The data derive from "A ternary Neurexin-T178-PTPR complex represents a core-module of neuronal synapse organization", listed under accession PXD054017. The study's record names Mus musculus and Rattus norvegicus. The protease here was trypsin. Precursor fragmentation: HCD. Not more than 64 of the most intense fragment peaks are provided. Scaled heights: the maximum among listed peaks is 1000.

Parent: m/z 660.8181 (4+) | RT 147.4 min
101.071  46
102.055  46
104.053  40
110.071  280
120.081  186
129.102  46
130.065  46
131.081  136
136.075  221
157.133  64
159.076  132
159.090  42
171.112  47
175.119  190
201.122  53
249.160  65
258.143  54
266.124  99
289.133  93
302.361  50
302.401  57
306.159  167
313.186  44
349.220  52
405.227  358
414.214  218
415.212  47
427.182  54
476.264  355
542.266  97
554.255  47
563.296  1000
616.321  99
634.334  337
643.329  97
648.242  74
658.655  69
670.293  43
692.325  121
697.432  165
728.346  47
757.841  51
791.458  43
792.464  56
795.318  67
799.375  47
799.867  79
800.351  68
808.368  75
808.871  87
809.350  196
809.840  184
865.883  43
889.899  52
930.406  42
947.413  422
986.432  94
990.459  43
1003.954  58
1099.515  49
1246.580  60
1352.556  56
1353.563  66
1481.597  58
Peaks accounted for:
  175.119 y1
  306.159 y2
  405.227 y3
  476.264 y4
  563.296 y5
  634.334 y6
  414.214 b3
  542.266 b4
  728.346 b5
  986.432 b7
  1099.515 b8
  1246.580 b9
  692.325 b10(2+)
  757.841 b11(2+)
  808.368 b12(2+)
  889.899 b13(2+)
  947.413 b14(2+)
  1003.954 b15(2+)
  289.133 y2-NH3
  616.321 y6-H2O
  249.160 a2
  131.081 AS-CO internal
  159.076 AS internal
  171.112 AV internal
  258.143 SAV internal
  266.124 HQ internal
  101.071 imm(Q)
  102.055 imm(E)
  104.053 imm(M)
  110.071 imm(H)
  120.081 imm(F)
  136.075 imm(Y)
  159.090 imm(W)
  415.212 b3+i
  808.871 b12(2+)+i
Putative peptide: YIHQWEEIFHMTYDLASAVMR [0.99]
Molecular formula: C121H174N30O33S2 | Precursor error: +5.0 ppm | Bond coverage: 17 of 20 | Measured neutral mass: 2639.243 Da | Residues the ladder does not order: Y1-H3